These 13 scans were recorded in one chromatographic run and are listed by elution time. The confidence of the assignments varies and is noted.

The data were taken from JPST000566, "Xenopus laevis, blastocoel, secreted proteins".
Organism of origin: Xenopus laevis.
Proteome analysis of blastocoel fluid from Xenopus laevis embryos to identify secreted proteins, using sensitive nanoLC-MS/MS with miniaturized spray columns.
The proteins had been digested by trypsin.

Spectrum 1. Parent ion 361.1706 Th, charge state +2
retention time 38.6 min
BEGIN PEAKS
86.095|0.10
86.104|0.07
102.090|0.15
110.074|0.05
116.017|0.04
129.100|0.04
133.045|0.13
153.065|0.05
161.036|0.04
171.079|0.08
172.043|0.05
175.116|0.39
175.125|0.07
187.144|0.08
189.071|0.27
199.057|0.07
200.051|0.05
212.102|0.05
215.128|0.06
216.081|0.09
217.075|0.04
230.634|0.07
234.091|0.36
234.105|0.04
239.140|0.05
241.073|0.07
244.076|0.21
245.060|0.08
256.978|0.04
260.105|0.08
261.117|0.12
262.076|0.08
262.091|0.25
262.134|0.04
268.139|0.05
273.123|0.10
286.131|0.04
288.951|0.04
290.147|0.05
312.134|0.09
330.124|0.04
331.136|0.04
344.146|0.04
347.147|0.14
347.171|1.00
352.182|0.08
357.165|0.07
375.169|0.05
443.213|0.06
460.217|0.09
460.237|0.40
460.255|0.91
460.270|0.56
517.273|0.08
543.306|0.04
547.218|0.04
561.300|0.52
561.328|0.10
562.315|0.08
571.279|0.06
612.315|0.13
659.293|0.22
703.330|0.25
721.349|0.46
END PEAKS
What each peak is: 175.12 = y(1), 234.11 = a(3), 443.21 = y(4)-NH3, 460.24 = y(4), 547.22 = b(6)
Top hit: SSSMGPR
Estimated confidence: 0.45
Next best: another sequence or form - 0.55

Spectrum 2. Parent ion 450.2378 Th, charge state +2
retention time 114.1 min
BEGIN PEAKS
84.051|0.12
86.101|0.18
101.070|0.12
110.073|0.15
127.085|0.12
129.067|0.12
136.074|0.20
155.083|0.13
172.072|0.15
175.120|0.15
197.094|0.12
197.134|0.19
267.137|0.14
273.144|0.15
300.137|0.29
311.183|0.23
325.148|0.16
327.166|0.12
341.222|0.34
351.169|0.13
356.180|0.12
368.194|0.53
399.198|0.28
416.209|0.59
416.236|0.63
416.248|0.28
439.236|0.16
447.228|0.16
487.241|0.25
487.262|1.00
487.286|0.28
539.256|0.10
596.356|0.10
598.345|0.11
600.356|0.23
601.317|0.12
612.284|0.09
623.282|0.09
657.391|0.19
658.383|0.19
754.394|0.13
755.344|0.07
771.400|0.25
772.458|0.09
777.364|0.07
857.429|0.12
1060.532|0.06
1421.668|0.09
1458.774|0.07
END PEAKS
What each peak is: 101.07 = a(2), 129.07 = b(2), 175.12 = y(1), 300.14 = b(4), 399.20 = y(4)-NH3, 416.24 = y(4), 487.26 = y(5), 600.36 = y(6), 657.39 = y(7), 754.39 = y(8)-NH3, 771.40 = y(8)
Top hit: GANGLAPGSR
Estimated confidence: 0.90
Next best: none
Error: -1.1 ppm; Matched intensity: 35%; Stretches of unproven order: G1-A2, P7-S9

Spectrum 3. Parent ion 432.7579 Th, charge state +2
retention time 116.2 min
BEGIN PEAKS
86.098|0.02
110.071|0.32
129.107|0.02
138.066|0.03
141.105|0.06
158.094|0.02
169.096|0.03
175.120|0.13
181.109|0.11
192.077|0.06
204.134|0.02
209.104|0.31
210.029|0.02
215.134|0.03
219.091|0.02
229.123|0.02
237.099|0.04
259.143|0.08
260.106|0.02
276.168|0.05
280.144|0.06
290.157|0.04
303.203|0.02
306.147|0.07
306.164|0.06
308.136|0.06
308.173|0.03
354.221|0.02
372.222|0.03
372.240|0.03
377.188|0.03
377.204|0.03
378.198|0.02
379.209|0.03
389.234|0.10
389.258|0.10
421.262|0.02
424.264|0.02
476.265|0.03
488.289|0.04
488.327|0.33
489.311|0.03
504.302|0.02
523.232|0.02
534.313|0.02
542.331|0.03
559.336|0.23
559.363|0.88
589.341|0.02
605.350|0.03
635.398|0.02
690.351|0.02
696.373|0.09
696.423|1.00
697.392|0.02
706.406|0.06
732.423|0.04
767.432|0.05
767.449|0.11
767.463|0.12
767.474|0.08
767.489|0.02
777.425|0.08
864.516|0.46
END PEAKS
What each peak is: none
Top hit: not identified

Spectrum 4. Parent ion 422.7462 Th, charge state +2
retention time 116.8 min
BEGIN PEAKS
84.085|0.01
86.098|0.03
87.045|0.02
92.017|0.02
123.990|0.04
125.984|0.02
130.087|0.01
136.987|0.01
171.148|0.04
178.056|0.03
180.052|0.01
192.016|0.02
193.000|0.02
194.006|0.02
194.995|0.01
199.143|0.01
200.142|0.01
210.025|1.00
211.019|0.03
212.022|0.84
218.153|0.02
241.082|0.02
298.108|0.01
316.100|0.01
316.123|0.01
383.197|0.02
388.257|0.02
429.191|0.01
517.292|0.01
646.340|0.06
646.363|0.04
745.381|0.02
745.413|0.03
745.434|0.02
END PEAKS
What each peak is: 86.10 = imm. L/I, 130.09 = y(1)-NH3, 171.15 = a(2), 199.14 = b(2), 200.14 = y(2)-H2O, 218.15 = y(2), 388.26 = y(4), 517.29 = y(5), 646.34 = y(6), 745.41 = y(7)
Top hit: VVEEGIAK
Estimated confidence: 0.90
Next best: none
Error: +9.1 ppm; Matched intensity: 10%; Source protein: Catenin alpha-1 (XELAEV_18016936mg, A0A974DCZ0); Location: 155-162; Stretches of unproven order: G5-I6, A7-K8

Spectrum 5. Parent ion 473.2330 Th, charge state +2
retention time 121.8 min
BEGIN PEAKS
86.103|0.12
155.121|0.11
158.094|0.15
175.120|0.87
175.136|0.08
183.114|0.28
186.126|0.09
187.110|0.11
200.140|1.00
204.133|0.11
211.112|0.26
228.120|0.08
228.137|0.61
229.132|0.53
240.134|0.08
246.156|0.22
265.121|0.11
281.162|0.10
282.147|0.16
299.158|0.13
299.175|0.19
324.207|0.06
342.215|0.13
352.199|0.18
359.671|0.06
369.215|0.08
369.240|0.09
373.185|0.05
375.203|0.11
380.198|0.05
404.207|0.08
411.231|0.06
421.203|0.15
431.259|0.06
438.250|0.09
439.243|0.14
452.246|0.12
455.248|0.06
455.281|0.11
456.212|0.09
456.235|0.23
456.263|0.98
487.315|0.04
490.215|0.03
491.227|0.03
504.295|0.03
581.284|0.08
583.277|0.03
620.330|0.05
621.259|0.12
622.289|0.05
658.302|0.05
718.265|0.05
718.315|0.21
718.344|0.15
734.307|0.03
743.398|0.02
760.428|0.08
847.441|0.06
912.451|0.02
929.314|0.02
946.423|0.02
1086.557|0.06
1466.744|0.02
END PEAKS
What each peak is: 158.09 = y(1)-NH3, 175.12 = y(1), 200.14 = a(2), 211.11 = b(2)-NH3, 228.14 = b(2), 229.13 = y(2)-NH3, 246.16 = y(2), 359.67 = y(6)²⁺, 375.20 = y(3), 456.24 = b(4), 490.22 = y(4), 621.26 = y(5), 718.32 = y(6)
Top hit: QVPMDEAR
Estimated confidence: 0.90
Next best: none
Error: +13.6 ppm; Matched intensity: 46%; Stretches of unproven order: Q1-V2

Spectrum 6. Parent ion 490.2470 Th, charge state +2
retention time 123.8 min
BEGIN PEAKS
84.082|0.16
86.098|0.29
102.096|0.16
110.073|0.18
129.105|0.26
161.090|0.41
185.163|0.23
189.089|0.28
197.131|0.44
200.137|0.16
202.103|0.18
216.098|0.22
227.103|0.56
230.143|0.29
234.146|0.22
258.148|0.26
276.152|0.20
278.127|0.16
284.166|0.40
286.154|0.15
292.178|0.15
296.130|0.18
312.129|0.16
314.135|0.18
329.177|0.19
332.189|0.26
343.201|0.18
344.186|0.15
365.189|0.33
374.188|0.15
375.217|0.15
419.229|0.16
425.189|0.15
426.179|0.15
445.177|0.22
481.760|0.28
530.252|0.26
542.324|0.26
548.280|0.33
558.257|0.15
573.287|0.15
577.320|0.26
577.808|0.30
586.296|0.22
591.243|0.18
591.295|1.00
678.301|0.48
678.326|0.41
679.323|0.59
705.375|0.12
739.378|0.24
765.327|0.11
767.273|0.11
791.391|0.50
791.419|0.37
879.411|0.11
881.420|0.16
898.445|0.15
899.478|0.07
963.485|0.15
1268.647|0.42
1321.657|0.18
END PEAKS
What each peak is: 84.08 = imm. K-NH3, 86.10 = imm. L/I, 129.11 = y(1)-H2O, 161.09 = a(2), 189.09 = b(2), 234.15 = y(2), 284.17 = b(3)-H2O, 296.13 = internal SPE-H2O, 314.14 = internal SPE, 365.19 = y(3), 445.18 = internal SPEM, 573.29 = y(5)-H2O, 591.30 = y(5), 678.30 = y(6), 791.39 = y(7)
Top hit: TSISPEMSK
Estimated confidence: 0.90
Next best: none
Error: +10.5 ppm; Matched intensity: 33%; Stretches of unproven order: T1-S2, P5-E6, S8-K9

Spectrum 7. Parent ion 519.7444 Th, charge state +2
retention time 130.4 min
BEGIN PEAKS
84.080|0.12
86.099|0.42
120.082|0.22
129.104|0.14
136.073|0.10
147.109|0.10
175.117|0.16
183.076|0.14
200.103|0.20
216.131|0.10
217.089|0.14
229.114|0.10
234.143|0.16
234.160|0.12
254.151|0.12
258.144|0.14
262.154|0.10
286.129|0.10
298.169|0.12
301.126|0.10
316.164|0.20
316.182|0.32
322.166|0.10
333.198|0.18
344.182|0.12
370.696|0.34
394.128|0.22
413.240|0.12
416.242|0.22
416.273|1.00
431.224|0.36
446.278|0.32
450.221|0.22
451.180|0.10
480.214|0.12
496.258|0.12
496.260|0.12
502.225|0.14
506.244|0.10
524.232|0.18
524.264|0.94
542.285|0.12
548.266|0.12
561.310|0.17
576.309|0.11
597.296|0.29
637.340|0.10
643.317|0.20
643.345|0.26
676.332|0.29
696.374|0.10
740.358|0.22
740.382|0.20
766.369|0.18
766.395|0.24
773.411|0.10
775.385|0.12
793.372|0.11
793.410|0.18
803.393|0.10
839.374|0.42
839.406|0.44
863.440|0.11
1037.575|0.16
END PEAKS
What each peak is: 86.10 = imm. L/I, 175.12 = y(1), 183.08 = b(2)-NH3, 200.10 = b(2), 262.15 = y(2), 316.16 = y(3)-NH3, 333.20 = y(3), 394.13 = internal YDD, 446.28 = y(4), 561.31 = y(5), 676.33 = y(6), 839.37 = y(7)
Top hit: AQYDDIASR
Estimated confidence: 0.90
Next best: none
Error: -3.4 ppm; Matched intensity: 22%; Stretches of unproven order: A1-Q2

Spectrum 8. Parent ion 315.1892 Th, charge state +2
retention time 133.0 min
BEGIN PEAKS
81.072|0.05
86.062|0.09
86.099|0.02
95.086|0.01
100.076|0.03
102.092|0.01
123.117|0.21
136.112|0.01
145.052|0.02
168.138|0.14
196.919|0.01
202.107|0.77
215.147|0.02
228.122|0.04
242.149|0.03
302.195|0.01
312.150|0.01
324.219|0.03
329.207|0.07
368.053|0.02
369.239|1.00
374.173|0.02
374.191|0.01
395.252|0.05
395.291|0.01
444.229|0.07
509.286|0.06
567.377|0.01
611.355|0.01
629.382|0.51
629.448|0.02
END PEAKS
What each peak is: none
Top hit: no peptide assigned

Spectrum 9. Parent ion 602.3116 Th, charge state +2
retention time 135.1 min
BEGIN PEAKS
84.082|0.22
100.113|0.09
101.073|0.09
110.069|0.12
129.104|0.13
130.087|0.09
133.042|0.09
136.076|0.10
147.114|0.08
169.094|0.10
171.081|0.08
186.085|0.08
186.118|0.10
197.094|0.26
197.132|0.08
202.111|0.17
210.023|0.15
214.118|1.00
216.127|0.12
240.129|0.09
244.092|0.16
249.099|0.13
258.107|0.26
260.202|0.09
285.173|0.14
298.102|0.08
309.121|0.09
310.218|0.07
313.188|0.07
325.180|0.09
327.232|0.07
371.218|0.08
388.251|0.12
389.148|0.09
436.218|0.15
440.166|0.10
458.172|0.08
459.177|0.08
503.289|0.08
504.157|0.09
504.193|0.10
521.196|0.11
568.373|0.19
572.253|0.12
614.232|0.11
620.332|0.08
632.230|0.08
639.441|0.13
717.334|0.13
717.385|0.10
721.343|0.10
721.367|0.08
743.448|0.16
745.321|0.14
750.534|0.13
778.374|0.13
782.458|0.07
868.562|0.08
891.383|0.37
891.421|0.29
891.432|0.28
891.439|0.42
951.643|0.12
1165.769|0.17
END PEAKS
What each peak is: 84.08 = imm. K-NH3, 101.07 = imm. Q, 129.10 = y(1)-H2O, 130.09 = y(1)-NH3, 147.11 = y(1), 186.12 = a(2), 197.09 = b(2)-NH3, 214.12 = b(2), 258.11 = internal P[Oxidation]GS, 260.20 = y(2), 313.19 = b(3), 371.22 = y(3)-NH3, 388.25 = y(3), 389.15 = internal P[Oxidation]GSM, 503.29 = y(4), 632.23 = internal P[Oxidation]GSMDQ, 721.37 = y(6), 778.37 = y(7), 891.42 = y(8)
Top hit: VNVP[Oxidation]GSMDQLK
Estimated confidence: 0.80
Next best: VNVPGSM[Oxidation]DQLK - 0.10
The site of the modification is ambiguous.

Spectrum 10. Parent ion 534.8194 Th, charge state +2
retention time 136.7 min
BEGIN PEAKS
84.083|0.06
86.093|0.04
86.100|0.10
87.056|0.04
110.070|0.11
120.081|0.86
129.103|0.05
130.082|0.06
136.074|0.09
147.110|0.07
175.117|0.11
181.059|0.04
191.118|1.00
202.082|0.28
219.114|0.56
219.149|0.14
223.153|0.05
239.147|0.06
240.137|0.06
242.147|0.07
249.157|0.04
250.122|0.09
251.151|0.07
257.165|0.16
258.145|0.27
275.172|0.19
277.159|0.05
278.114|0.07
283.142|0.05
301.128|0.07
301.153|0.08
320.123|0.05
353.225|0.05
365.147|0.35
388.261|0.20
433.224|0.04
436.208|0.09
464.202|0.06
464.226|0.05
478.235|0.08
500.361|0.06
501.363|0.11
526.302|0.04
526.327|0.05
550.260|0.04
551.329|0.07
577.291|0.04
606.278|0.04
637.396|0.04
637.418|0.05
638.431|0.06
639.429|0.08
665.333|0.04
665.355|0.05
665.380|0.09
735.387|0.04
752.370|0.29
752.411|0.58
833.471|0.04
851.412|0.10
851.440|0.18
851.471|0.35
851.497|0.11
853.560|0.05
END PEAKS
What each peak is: none
Top hit: not identified

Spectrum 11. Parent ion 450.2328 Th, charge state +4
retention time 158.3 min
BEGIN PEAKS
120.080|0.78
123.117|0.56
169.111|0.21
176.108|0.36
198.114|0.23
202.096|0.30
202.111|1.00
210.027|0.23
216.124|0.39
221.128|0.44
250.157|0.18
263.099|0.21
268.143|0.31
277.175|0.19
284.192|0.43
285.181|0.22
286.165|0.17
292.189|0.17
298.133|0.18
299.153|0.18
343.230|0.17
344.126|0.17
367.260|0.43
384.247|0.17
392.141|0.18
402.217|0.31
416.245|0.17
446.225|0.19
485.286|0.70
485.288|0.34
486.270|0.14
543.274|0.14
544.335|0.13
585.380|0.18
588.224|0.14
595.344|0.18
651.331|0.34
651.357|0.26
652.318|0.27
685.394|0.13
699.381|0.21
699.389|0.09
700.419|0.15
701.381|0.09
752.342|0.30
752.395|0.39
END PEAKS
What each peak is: none
Top hit: no reliable match

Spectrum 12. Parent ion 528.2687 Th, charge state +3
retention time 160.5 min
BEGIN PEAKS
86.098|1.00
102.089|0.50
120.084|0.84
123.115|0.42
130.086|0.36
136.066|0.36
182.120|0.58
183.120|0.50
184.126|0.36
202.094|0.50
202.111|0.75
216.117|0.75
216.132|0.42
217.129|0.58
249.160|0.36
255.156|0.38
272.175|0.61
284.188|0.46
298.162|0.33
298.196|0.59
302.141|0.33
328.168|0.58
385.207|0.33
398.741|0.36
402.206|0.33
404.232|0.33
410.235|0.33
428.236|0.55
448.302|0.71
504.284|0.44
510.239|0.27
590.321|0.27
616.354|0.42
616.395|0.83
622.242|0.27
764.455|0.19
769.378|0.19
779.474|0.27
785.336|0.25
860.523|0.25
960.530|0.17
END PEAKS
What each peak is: none
Top hit: unidentified

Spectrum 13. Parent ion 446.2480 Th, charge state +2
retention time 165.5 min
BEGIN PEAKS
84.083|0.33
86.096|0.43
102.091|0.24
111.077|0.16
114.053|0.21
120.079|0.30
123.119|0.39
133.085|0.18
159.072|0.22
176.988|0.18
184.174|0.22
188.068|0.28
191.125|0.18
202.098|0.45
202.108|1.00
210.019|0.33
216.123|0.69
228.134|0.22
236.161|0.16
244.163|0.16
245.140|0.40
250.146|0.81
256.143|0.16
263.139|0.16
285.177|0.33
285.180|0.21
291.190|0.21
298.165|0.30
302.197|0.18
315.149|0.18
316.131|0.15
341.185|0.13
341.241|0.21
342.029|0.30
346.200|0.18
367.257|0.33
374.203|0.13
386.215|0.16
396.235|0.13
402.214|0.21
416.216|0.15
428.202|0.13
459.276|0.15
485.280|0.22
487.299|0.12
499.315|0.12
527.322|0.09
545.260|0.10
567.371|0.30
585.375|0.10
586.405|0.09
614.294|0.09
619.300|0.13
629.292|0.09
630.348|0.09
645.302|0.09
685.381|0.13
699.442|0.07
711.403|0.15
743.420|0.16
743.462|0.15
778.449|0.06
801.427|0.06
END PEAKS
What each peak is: none
Top hit: unidentified